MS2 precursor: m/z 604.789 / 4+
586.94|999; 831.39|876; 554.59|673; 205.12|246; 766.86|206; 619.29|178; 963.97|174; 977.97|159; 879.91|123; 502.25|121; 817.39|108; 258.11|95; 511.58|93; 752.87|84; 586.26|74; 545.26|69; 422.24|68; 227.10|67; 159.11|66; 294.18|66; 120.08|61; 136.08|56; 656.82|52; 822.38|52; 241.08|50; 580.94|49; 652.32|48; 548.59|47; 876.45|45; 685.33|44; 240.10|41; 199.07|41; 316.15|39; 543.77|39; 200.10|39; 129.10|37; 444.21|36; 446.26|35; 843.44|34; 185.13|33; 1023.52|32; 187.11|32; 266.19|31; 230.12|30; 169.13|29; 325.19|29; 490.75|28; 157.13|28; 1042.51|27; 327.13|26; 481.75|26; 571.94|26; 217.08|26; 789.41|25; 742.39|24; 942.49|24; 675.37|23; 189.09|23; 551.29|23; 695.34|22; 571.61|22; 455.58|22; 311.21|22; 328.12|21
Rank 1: RGEAGDKSERPEGYEPPVQESV, 90%
Mods: none | Theoretical neutral mass: 2415.1302 Da | Intensity explained: 75% | Bonds covered: 10 of 21 | Protein's organism: Trichoplusia ni | Order not shown by the fragments: R1-D6, K7-R10, P11-E12, Q19-E20, S21-V22
Marked peaks: {"b_16³⁺": 586.94, "b_15²⁺": 831.39, "b_15³⁺": 554.59, "y_2": 205.12, "b_14²⁺": 766.86, "b_17³⁺": 619.29, "b_18²⁺": 977.97, "b_16²⁺": 879.91, "internal-QE": 258.11, "b_14³⁺": 511.58, "b_6": 586.26, "internal-PPVQ": 422.24, "internal-PE": 227.10, "internal-PPV": 294.18, "immonium Y": 136.08, "b_12²⁺": 656.82, "b_15-H2O²⁺": 822.38, "b_18³⁺": 652.32, "b_13²⁺": 685.33, "internal-QE-H2O": 240.10, "internal-SE-H2O": 199.07, "y_3-H2O": 316.15, "b_10²⁺": 543.77, "y_4-H2O": 444.21, "y_2-H2O": 187.11, "internal-QE-CO": 230.12, "internal-PVQ": 325.19, "internal-SE": 217.08, "internal-SE-CO": 189.09, "internal-PPVQE": 551.29}

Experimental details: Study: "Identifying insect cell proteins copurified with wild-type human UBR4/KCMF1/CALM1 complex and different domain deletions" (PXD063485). Source organism: Trichoplusia ni. Sample details: strain: High Five cells; material: purified recombinant human UBR4/KCMF1/CALM1 complex with copurified insect proteins; extract: HisTrap affinity and size-exclusion purification. Digested with trypsin. Instrument used: Orbitrap Exploris 480. Fragmentation used: HCD.